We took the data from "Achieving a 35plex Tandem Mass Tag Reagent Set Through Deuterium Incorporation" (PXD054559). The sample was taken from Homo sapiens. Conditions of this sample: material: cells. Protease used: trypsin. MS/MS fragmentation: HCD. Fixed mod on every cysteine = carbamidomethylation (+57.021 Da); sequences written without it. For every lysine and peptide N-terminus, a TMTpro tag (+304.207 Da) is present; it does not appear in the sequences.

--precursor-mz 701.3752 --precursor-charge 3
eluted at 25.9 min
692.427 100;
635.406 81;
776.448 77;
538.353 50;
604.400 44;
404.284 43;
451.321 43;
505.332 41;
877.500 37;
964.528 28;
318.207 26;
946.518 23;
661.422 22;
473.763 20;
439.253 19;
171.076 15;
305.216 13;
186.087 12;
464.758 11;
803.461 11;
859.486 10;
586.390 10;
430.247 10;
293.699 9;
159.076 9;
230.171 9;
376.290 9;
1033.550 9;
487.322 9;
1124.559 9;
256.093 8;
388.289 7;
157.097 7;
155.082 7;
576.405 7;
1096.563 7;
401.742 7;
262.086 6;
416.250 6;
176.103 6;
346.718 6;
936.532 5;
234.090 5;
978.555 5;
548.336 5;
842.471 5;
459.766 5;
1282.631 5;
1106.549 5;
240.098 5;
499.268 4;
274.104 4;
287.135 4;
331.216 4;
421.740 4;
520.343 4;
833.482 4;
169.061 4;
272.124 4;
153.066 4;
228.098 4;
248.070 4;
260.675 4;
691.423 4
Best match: VTVGDTSCTGQGPSK
Estimated probability: 0.90
Lower-ranked matches: VTVGDTSCGTQGPSK (prob. 0.05)
Modified residues: only the fixed ones
Matched intensity: 82%
Cleavages seen: 13 of 14
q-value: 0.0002
Labelled peaks for the first candidate: 692.427 is y4 | 635.406 is y3 | 776.448 is b5 | 538.353 is y2 | 604.400 is b3 | 404.284 is b1 | 451.321 is y1 | 505.332 is b2 | 877.500 is b6 | 964.528 is b7 | 318.207 is y3(2+) | 946.518 is b7-H2O | 661.422 is b4 | 305.216 is intact tag | 186.087 is int(GQ) | 803.461 is y5-NH3 | 859.486 is b6-H2O | 586.390 is b3-H2O | 159.076 is int(TG) | 376.290 is a1 | 487.322 is b2-H2O | 1124.559 is b8 | 256.093 is int(GDT-H2O) | 157.097 is int(VG) | 155.082 is int(GP) | 576.405 is a3 | 1096.563 is a8 | 401.742 is y5-H2O(2+) | 262.086 is int(CT) | 346.718 is y4(2+) | 936.532 is a7 | 234.090 is int(CT-CO) | 978.555 is y7 | 1282.631 is b10 | 1106.549 is b8-H2O | 274.104 is int(GDT) | 287.135 is int(TGQ) | 520.343 is y2-H2O | 272.124 is int(VGD) | 248.070 is int(SC) | 260.675 is y2-H2O(2+)